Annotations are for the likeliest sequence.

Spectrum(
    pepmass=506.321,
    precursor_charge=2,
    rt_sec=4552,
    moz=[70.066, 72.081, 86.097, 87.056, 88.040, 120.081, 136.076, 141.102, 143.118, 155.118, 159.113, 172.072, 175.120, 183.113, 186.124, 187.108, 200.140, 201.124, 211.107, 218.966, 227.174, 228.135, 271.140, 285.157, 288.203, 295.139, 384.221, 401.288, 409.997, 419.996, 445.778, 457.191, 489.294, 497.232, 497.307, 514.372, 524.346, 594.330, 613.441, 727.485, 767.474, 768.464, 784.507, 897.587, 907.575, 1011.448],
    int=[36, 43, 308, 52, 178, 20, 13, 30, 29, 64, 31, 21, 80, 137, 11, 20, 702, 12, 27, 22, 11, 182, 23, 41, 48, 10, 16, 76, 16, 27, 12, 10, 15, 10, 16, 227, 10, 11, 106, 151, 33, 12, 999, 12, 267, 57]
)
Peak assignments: 175.120: y1, 288.203: y2, 401.288: y3, 514.372: y4, 613.441: y5, 727.485: y6, 784.507: y7, 897.587: y8, 228.135: b2, 285.157: b3, 767.474: y7-NH3, 211.107: b2-NH3, 594.330: b6-NH3, 87.056: a1, 200.140: a2, 172.072: internal-GN, 227.174: internal-LI, 271.140: internal-GNV, 72.081: immonium V, 86.097: immonium L/I
Interpretation: NLGNVLILR
P(correct): 0.99
Modifications: none | Formula: C45H82N14O12 | Share of listed intensity explained: 74% | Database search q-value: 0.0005 | Protein match: Bestrophin-1 (BEST1, O76090) | Location: 133-141 | Protein's organism: Homo sapiens

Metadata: The sample was sourced from Homo sapiens. Recorded for this sample: extract: MHC class I immunoprecipitated peptides. The peptides under study were measured in the absence of a protease digestion step. Acquisition was done on orbitrap.